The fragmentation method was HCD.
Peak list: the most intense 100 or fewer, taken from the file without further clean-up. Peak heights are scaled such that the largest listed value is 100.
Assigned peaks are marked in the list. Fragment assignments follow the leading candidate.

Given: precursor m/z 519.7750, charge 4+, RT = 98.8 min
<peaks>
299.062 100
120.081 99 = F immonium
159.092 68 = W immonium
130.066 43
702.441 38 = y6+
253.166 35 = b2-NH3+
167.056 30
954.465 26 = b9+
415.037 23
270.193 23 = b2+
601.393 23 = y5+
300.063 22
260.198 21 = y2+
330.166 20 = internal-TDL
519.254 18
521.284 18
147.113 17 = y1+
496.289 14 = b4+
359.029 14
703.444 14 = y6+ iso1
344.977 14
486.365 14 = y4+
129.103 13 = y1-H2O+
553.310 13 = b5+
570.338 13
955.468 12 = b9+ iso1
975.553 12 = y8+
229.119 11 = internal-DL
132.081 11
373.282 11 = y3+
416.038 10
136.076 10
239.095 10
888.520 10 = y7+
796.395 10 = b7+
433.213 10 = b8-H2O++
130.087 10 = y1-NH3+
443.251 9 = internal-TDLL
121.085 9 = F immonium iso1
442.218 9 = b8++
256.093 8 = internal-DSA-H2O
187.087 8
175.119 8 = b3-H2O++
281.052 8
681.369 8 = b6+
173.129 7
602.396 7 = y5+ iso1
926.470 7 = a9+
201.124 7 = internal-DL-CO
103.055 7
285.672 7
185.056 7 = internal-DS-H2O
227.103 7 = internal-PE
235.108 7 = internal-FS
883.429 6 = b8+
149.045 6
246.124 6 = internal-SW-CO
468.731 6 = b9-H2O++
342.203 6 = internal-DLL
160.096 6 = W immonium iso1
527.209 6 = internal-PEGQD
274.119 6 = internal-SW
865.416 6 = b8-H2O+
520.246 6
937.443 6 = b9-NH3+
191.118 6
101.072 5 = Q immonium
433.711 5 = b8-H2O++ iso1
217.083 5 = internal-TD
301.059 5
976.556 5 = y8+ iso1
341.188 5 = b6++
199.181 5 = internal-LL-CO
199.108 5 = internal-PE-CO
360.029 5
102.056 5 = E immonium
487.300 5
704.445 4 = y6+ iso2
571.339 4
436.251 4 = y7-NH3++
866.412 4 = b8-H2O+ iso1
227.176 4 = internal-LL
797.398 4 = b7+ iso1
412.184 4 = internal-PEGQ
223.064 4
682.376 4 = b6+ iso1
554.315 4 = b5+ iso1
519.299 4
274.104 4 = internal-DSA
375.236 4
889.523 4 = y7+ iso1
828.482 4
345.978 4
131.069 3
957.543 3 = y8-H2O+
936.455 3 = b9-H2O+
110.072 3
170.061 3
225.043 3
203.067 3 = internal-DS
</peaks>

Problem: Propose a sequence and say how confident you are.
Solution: IRPEGQDSAFSWTDLLLK
Reliability: 99%

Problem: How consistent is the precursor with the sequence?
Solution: Calc. m/z 519.7745, error +1.0 ppm.

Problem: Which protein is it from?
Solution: Methionine--tRNA ligase, cytoplasmic (MARS1, P56192), residues 624 to 641.

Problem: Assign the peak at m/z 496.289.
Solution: At m/z 496.289: b4+, corresponding to the first 4 residues (IRPE), charge 1+.

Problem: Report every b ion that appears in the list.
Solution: b2, b4, b5, b6, b7, b8 and b9.